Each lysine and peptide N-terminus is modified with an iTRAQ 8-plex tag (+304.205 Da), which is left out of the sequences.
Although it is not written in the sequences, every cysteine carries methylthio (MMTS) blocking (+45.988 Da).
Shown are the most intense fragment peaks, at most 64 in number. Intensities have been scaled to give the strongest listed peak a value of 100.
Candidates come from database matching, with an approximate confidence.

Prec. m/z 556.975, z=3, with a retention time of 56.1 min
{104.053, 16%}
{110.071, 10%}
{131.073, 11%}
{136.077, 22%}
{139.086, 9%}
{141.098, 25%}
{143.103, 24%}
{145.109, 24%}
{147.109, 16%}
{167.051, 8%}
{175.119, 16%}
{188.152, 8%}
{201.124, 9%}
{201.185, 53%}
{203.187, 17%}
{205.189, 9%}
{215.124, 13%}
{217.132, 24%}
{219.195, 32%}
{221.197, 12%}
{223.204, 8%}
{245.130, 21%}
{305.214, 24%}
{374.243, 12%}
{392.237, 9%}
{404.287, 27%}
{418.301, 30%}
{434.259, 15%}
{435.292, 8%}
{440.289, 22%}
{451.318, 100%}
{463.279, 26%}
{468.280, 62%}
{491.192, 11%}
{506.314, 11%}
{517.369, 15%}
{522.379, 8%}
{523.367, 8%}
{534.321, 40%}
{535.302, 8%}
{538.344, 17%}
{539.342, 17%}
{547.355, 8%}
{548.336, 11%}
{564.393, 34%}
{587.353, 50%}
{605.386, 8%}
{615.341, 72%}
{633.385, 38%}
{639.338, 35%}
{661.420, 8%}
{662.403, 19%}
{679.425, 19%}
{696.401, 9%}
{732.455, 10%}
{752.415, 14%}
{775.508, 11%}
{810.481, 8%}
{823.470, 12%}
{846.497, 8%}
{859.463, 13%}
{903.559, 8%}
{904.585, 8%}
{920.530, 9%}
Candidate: YFPFMDLK, probability 90%
Taxon: Homo sapiens
Neutral mass: 1667.903 Da
Matched peaks:
  451.32 y1
  615.34 b2
  468.28 b1
  587.35 a2
  564.39 y2
  305.21 whole tag
  136.08 immonium Y
  440.29 a1
  679.43 y3
  662.40 y3-NH3
  104.05 immonium M
  859.46 b4
  491.19 int PFMD
  810.48 y4
  661.42 y3-H2O

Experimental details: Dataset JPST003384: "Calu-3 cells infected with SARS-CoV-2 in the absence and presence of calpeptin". Species of origin: Homo sapiens. Conditions of this sample: strain: Calu-3; material: cells. Cleavage enzyme: trypsin. Source instrument: TripleTOF 5600.